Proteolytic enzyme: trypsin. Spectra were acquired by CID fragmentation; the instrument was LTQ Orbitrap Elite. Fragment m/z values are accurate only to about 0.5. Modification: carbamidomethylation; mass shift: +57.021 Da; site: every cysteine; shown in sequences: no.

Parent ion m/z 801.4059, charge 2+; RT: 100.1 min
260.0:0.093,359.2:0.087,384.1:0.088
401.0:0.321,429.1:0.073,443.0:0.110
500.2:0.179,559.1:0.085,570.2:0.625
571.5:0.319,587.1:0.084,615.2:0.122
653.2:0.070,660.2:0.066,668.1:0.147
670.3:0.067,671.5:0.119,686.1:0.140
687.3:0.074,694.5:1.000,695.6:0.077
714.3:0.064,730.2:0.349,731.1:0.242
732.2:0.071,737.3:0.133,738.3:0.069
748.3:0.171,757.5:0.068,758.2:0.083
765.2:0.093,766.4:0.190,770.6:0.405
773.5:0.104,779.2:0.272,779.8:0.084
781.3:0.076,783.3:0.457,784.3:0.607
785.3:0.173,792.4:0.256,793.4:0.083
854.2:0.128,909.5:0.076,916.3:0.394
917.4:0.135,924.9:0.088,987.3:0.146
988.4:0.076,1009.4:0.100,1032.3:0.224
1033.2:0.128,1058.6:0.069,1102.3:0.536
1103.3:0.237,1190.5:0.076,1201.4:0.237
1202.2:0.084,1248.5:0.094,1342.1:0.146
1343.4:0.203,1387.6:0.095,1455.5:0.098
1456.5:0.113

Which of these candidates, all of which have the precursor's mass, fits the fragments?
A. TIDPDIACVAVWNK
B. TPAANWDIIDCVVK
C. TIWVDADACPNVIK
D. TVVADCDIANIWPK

Choose C, TIWVDADACPNVIK.

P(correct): 99%
Fragment assignments:
ion	m/z
y2	260.0
y3	359.2
b3	401.0
b4	500.2
y5	570.2
a5	587.1
b5	615.2
b6-H2O	668.1
b6	686.1
y12++	694.5
y6	730.2
y7-NH3	784.3
y7-NH3 iso1	785.3
precursor-H2O++	792.4
b8-H2O	854.2
y8	916.3
y8 iso1	917.4
y9	987.3
y9 iso1	988.4
b9	1032.3
b9 iso1	1033.2
y10	1102.3
y10 iso1	1103.3
y11	1201.4
y11 iso1	1202.2
y12	1387.6
b13	1455.5